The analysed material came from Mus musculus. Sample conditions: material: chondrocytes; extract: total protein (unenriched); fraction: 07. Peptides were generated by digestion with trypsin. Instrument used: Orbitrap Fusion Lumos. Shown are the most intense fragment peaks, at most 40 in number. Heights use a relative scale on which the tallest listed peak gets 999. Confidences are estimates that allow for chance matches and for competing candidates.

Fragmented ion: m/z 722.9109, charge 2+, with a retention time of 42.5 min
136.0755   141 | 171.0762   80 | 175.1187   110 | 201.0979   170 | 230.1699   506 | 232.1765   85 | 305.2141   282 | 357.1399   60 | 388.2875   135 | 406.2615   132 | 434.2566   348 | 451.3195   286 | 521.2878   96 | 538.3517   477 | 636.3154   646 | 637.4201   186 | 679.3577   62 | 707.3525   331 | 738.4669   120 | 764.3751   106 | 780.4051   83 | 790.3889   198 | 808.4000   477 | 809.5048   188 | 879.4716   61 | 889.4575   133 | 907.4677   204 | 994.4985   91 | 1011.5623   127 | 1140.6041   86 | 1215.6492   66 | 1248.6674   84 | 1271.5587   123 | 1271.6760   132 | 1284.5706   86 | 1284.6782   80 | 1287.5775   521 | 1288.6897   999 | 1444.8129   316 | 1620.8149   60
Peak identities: 451.3195: y1, 538.3517: y2, 637.4201: y3, 738.4669: y4, 809.5048: y5, 1011.5623: y7, 434.2566: b1, 521.2878: b2, 636.3154: b3, 707.3525: b4, 808.4000: b5, 907.4677: b6, 994.4985: b7, 790.3889: b5-H2O, 889.4575: b6-H2O, 406.2615: a1, 679.3577: a4, 780.4051: a5, 879.4716: a6, 1444.8129: precursor, 305.2141: tag ion
Ranking:
1. (tmtpro)-ESDATVSK(tmtpro) 0.99
Monoisotopic mass: 1443.8066 Da
Intensity explained: 57%
Bonds covered: 7 of 7
From protein: Splicing regulatory glutamine/lysine-rich protein 1 (Srek1, Q8BZX4)
Taxon: Mus musculus